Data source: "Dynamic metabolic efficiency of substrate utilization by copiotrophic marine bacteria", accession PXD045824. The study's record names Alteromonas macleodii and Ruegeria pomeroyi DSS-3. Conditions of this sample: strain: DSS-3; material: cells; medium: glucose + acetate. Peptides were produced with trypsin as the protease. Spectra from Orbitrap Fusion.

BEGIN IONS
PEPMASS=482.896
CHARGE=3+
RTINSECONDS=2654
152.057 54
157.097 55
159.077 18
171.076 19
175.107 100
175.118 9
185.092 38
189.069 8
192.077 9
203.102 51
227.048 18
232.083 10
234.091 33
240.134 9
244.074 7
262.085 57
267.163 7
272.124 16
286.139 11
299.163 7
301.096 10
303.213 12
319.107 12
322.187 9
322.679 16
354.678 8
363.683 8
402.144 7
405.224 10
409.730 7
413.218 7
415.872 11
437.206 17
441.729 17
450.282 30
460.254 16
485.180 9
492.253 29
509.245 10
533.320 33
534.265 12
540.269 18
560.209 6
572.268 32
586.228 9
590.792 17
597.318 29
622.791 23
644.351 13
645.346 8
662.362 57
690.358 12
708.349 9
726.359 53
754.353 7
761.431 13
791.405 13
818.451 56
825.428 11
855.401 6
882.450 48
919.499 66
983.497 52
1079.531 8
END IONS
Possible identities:
  TTTC(+57.02)TGVEM(+15.99)FRK (confident)
Mods: carbamidomethylation on C4 and oxidation on M9
Chemical formula: C59H99N17O21S2
Intensity explained: 77%
Cleavages seen: 9 of 11
Protein match: Elongation factor Tu (tuf1, Q5LMR5)
Location: 250-261
Taxon: Ruegeria pomeroyi
Order not fixed by the main ion series: R11-K12
Ion assignments: 157.10 internal GV, 159.08 internal TG, 175.11 a2, 185.09 b2-H2O, 203.10 b2, 234.09 internal TC(+57.02)-CO, 244.07 internal TC(+57.02)-H2O, 262.09 internal TC(+57.02), 267.16 y4-CH4SO++, 286.14 b3-H2O, 299.16 y4++, 301.10 internal C(+57.02)TG-H2O, 303.21 y2, 319.11 internal C(+57.02)TG, 354.68 y5-H2O++, 363.68 y5++, 409.73 y7-CH4SO++, 413.22 y6++, 441.73 y7++, 450.28 y3, 460.25 y8-CH4SO++, 492.25 y8++, 533.32 y4-CH4SO, 540.27 y9-CH4SO++, 572.27 y9++, 590.79 y10-CH4SO++, 597.32 y4, 622.79 y10++, 662.36 y5-CH4SO, 708.35 y5-H2O, 726.36 y5, 761.43 y6-CH4SO, 818.45 y7-CH4SO, 825.43 y6, 882.45 y7, 919.50 y8-CH4SO, 983.50 y8, 1079.53 y9-CH4SO